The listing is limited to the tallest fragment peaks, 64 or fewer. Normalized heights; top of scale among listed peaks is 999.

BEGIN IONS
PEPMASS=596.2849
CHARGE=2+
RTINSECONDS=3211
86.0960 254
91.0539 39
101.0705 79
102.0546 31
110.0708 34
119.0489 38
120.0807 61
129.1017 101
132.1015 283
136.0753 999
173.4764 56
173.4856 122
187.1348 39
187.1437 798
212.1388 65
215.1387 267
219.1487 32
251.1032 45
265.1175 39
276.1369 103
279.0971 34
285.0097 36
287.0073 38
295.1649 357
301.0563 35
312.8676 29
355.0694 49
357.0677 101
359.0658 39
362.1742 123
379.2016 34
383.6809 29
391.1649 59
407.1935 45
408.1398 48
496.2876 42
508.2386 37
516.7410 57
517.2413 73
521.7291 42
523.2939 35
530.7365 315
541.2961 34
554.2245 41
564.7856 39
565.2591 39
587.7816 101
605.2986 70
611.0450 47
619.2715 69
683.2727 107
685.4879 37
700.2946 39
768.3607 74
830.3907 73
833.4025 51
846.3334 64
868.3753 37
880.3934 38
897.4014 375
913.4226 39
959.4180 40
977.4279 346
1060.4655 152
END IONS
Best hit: TIM[+15.9949]KDYEYL
Assignment confidence: 0.99
Modifications: oxidation on M3
Molecular formula: C54H82N10O18S
Mass error: +1.9 ppm
Intensity explained: 72%
Backbone bonds with an ion: 6 of 8
Protein: Probable ATP-dependent RNA helicase DDX60 (DDX60, Q8IY21)
Neutral mass: 1190.555 Da
Order not shown by the fragments: T1-I2, K4-D5
Fragment assignments: imm. Y (136.0753), a2 (187.1437), b7 (897.4014), y2 (295.1649), y7 (977.4279), b8(2+) (530.7365), y1 (132.1015), b2 (215.1387), imm. L/I (86.0960), b8 (1060.4655), b3 (362.1742), internal M[+15.9949]K (276.1369), b6 (768.3607), y6 (830.3907), b5 (605.2986), internal M[+15.9949]KD (391.1649), b7-64 (833.4025), internal DYE (408.1398), internal DY-28 (251.1032), internal KDY (407.1935), b8-18(2+) (521.7291), internal M[+15.9949]KDY (554.2245), y7-18 (959.4180), b5-64 (541.2961), internal DY (279.0971), imm. E (102.0546)

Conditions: This one is from Homo sapiens. Experimental condition: run type: fraction series; strain: SK-N-MC expressing HLA-A*02:01; material: cells; health: Ewing sarcoma; treatment: interferon gamma; dose: 100 IU/mL; time: 24 h; extract: HLA class I peptides (bb7.2 immunoprecipitation); fraction: 2. Sample preparation did not include digestion with a protease. Tandem mass spectra were obtained on Orbitrap Fusion by means of HCD fragmentation.